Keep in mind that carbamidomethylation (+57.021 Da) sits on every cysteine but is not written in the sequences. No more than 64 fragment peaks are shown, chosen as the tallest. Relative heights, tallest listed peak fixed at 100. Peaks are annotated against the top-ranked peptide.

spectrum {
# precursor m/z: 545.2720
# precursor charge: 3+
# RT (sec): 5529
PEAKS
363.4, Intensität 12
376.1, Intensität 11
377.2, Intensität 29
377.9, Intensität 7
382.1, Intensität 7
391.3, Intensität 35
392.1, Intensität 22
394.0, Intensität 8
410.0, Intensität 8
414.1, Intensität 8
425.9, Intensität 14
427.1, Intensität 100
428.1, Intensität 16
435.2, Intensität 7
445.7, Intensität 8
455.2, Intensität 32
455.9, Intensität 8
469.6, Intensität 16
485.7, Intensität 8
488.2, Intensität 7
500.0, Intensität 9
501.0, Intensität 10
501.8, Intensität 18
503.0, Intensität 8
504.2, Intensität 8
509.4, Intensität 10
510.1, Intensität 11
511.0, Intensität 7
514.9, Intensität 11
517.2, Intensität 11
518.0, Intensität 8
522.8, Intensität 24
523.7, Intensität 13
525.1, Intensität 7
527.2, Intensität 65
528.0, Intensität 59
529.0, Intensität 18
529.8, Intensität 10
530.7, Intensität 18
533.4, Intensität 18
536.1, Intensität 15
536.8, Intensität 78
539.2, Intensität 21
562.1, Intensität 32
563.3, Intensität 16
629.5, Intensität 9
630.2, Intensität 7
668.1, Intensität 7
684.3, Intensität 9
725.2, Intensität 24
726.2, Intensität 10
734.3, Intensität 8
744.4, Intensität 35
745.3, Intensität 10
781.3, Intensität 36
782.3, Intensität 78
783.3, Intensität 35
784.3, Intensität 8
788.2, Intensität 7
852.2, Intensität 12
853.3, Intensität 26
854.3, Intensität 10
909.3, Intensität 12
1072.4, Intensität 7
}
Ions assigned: 376.1 (y3+) | 562.1 (y4+) | 725.2 (y5+) | 782.3 (y6+) | 853.3 (y7+) | 668.1 (b6+) | 781.3 (b7+) | 391.3 (b7++) | 852.2 (b8+) | 909.3 (b9+) | 455.2 (b9++) | 1072.4 (b10+) | 536.8 (b10++) | 630.2 (b11++) | 744.4 (b13++) | 382.1 (b7-H2O++) | 427.1 (y7++ or b8++) | 539.2 (p-H2O+++) | 726.2 (y5+ isotope) | 783.3 (y6+ isotope) | 854.3 (y7+ isotope)
First choice: TPAPDWLAGYWQTK - 90%
Formula: C78H108N18O21; Theoretical neutral mass: 1632.7936 Da; Precursor error: +0.3 ppm; Explained intensity: 50%; From protein: Uncharacterized lipoprotein YedD (yedD, P31063); Position in protein: 28-41; Species: Escherichia coli; Precursor neutral mass: 1632.794 Da; Order not shown by the fragments: T1-W6, Q12-T13

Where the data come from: Sample: Escherichia coli. Sample conditions: method: C18 nanoLC, Orbitrap Fusion Lumos, positive mode, DDA CID. The peptides result from digestion with trypsin. Precursor fragmentation: CID. Fragment masses are of low resolution, good to about 0.5 m/z.